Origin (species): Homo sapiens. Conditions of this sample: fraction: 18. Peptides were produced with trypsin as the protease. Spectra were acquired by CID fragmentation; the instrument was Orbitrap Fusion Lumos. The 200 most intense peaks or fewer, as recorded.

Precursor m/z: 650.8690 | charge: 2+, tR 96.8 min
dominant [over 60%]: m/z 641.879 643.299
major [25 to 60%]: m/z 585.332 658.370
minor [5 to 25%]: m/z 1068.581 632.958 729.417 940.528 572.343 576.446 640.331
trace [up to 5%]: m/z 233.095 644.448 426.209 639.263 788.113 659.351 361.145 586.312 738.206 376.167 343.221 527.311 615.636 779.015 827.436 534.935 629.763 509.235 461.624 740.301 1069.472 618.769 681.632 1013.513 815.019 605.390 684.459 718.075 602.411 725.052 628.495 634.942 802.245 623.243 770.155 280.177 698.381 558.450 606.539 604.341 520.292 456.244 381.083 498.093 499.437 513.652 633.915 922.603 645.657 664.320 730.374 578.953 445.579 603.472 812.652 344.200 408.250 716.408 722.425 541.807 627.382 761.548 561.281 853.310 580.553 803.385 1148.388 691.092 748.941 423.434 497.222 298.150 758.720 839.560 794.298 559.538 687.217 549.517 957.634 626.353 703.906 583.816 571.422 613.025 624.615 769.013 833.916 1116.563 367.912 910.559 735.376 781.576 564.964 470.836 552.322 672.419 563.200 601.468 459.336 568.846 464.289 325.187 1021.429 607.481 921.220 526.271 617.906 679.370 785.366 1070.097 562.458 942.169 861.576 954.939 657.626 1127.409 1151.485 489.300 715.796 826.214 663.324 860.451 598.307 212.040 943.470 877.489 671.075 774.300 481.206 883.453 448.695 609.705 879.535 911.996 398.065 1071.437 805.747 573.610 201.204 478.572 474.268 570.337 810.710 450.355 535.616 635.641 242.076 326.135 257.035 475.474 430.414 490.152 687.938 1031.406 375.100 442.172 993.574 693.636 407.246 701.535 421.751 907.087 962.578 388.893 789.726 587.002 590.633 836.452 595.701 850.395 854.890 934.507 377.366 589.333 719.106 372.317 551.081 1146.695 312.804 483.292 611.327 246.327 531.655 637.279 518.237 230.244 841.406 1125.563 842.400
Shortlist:
#1 (tmt)-NDLAPSLQTL	0.99
Modifications: a TMT 6/10/11-plex tag on the N-terminus
Calculated monoisotopic mass: 1299.7237 Da
Precursor mass error: -0.2 ppm
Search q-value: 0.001
Taxon: Homo sapiens
Observed mass: 1299.723 Da
Matched peaks:
m/z 658.370: y6
m/z 729.417: y7
m/z 344.200: b1
m/z 572.343: b3
m/z 827.436: b6
m/z 940.528: b7
m/z 1068.581: b8
m/z 626.353: b4-NH3
m/z 722.425: b5-H2O
m/z 641.879: precursor-H2O(2+)